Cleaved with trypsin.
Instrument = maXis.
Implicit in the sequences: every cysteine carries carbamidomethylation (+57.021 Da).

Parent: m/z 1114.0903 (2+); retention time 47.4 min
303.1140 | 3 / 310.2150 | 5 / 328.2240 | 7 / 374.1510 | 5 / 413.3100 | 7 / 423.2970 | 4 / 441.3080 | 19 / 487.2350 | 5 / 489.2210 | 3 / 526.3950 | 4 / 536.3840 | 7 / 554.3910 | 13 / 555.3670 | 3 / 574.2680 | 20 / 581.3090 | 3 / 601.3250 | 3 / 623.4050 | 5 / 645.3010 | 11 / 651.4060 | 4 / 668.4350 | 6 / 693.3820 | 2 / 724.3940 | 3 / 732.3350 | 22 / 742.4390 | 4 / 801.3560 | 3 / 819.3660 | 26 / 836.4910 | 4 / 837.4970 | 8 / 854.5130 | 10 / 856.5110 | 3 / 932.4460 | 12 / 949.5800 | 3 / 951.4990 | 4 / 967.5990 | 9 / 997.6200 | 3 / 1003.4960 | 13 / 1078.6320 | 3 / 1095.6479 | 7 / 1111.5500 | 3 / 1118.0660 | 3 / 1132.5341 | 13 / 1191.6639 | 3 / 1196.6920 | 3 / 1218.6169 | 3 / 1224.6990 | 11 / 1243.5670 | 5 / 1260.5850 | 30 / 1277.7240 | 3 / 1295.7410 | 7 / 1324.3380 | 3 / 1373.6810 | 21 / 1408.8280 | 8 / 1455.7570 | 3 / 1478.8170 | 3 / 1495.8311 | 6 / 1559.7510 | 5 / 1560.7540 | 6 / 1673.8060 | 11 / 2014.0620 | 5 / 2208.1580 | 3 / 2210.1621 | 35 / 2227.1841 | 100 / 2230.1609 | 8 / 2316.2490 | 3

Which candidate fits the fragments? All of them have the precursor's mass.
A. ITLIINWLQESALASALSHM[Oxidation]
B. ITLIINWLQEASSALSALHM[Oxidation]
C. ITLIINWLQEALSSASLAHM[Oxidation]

C fits best.

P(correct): 0.95
Peak annotations: y2 303.1140, b3-H2O 310.2150, b3 328.2240, y3 374.1510, a4 413.3100, b4-H2O 423.2970, b4 441.3080, y4 487.2350, a5 526.3950, b5-H2O 536.3840, b5 554.3910, y5 574.2680, y6-CH4SO 581.3090, y6 645.3010, b6-NH3 651.4060, b6 668.4350, y7 732.3350, y8-H2O 801.3560, y8 819.3660, b7-H2O 836.4910, b7-NH3 837.4970, b7 854.5130, y9 932.4460, b8-H2O 949.5800, b8 967.5990, y10 1003.4960, b9-NH3 1078.6320, b9 1095.6479, y11 1132.5341, b10 1224.6990, y12-NH3 1243.5670, y12 1260.5850, b11-H2O 1277.7240, b11 1295.7410, y13 1373.6810, b12 1408.8280, b13-NH3 1478.8170, b13 1495.8311, y14 1559.7510, y14+i 1560.7540, y15 1673.8060, p 2227.1841